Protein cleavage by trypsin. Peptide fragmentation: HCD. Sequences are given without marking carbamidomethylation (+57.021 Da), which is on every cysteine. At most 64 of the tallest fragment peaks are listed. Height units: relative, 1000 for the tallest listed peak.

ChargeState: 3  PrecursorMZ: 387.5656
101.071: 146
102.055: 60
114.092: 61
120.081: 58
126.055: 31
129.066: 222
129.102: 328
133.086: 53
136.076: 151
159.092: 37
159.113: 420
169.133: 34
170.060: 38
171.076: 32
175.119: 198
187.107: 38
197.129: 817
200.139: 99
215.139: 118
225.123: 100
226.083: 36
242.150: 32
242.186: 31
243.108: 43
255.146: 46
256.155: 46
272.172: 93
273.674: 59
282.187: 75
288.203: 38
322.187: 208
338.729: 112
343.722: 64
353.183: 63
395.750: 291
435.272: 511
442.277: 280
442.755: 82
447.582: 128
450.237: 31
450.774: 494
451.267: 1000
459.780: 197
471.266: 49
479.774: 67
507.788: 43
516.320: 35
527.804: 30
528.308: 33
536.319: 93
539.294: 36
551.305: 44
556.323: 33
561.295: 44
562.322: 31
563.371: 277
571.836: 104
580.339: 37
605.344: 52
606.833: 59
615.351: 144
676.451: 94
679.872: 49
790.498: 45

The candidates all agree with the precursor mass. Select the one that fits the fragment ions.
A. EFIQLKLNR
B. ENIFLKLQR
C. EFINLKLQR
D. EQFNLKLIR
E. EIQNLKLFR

E
Match counts for b and y ions: 2 for A, 2 for B, 2 for C, 3 for D and 11 for E.

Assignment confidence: high
Ions assigned:
y(1): 175.119
y(2): 322.187
y(3): 435.272
y(4): 563.371
y(4)++: 282.187
y(5): 676.451
y(5)++: 338.729
y(6): 790.498
y(6)++: 395.750
y(7)++: 459.780
y(8)++: 516.320
y(4)-NH3++: 273.674
y(7)-NH3++: 451.267
b(2)-H2O: 225.123
b(3)-H2O: 353.183
a(1): 102.055
a(2): 215.139
internal IQ: 242.150
internal LK: 242.186
internal QN: 243.108
immonium Q: 101.071
immonium F: 120.081